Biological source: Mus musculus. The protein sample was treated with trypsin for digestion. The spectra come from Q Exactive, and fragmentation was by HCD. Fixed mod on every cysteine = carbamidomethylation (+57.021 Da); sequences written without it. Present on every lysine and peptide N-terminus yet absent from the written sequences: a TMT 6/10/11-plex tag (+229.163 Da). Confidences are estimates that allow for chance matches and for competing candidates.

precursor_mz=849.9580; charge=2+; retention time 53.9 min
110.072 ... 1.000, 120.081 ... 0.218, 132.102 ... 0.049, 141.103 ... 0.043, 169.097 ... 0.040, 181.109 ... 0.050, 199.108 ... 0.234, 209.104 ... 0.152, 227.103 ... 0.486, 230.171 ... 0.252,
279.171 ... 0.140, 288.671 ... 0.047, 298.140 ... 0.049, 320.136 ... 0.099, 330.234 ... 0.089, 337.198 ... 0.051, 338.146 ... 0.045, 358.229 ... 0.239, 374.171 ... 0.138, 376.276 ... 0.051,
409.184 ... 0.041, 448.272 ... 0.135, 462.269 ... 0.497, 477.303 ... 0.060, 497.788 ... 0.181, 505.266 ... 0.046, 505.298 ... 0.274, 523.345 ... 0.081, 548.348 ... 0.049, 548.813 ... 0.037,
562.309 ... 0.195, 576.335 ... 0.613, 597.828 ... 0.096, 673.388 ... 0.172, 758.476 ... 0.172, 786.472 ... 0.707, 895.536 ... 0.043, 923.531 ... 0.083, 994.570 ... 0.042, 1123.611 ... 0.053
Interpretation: QFAPIHAEAPEFI (confidence 0.99)
Modified residues: only the fixed ones; Formula: C78[13C]4H120N17[15N]O21; Error: +2.0 ppm; Intensity explained: 94%; Cleavages seen: 11 of 12; Taxon: Mus musculus; Peptide ends: one end was not made by the enzyme; Order not fixed by the main ion series: P10-E11
Interpreted peaks:
  132.102 y1+
  279.171 y2+
  505.266 y4+
  358.229 b1+
  505.298 b2+
  576.335 b3+
  673.388 b4+
  786.472 b5+
  923.531 b6+
  462.269 b6++
  994.570 b7+
  497.788 b7++
  1123.611 b8+
  562.309 b8++
  597.828 b9++
  330.234 a1+
  477.303 a2+
  758.476 a5+
  895.536 a6+
  141.103 internal-AP-CO
  169.097 internal-AP
  181.109 internal-HA-CO
  199.108 internal-PE-CO
  209.104 internal-HA
  227.103 internal-PE
  298.140 internal-EAP
  320.136 internal-HAE-H2O
  338.146 internal-HAE
  374.171 internal-PEF
  409.184 internal-HAEA
  110.072 imm. H
  120.081 imm. F
  230.171 tag ion